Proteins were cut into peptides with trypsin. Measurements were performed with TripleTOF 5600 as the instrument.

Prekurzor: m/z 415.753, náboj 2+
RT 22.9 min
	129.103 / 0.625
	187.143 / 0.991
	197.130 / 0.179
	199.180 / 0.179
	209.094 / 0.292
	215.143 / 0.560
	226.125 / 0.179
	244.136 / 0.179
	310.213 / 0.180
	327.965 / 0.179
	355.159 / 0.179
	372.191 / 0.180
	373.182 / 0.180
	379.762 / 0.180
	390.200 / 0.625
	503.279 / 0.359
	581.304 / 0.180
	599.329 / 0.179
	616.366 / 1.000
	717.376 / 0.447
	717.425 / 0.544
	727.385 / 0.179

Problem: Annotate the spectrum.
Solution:
ion	m/z
y(3)+ +ENK	390.200
y(4)+ +I	503.279
y(5)+ +L	616.366
y(6)+ +T	717.425
b(2)+ +IT	215.143
y(1)-H2O+	129.103
y(3)-H2O+	372.191
y(5)-NH3+	599.329
b(2)-H2O+	197.130
b(3)-H2O+	310.213
a(2)+	187.143

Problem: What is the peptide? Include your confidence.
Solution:
1. ITLIENK, very strong, 99%

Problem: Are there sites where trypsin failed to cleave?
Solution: Count: 0.

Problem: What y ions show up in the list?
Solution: y3, y4, y5 and y6.